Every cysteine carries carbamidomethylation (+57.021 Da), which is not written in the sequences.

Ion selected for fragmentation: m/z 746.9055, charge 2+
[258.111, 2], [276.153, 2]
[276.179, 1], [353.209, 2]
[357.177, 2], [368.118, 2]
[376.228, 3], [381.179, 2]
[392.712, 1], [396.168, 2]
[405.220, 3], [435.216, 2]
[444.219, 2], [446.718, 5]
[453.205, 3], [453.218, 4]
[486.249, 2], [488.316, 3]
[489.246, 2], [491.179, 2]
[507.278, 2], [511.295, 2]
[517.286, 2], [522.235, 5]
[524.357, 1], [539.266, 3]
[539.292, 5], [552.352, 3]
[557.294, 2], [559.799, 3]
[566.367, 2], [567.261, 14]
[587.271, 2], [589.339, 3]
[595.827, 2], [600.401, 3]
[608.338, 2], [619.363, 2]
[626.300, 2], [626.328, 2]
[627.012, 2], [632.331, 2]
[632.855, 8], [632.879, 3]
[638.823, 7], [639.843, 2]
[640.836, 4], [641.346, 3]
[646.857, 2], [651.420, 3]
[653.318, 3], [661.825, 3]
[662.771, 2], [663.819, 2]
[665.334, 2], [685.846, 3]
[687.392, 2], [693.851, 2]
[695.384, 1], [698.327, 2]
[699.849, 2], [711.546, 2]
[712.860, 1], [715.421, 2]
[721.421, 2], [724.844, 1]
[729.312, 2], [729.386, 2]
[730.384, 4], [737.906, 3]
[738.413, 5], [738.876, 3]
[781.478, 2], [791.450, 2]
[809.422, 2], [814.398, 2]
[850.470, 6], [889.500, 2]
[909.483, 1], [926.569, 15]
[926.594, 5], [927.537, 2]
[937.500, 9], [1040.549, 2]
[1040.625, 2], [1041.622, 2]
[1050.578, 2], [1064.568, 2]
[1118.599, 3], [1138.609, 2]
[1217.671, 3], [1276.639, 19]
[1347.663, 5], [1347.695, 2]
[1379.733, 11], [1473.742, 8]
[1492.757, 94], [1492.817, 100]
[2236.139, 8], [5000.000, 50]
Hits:
1. IDSHNPDILLVEK (confidence 0.90)
Mods: none | Monoisotopic mass: 1491.7933 Da | Mass error: +2.1 ppm | Bond coverage: 9 of 12
Explained peaks: b8++ = 446.718; b4 = 453.218; y4 = 488.316; a5 = 539.266; b10++ = 559.799; b5 = 567.261; y10++ = 589.339; y11++ = 632.855; p-H2O++ = 737.906; p-H2O++ isotope = 738.413; y8 = 926.569; y9 = 1040.625; y9 isotope = 1041.622; b10 = 1118.599; b11 = 1217.671; y12 = 1379.733; p = 1492.817

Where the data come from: The sample was taken from Arabidopsis thaliana. The sample: material: seedlings; time: 10 days; extract: anti-GFP immunoprecipitation. The proteins had been digested by trypsin. Acquisition: CID on timsTOF Pro.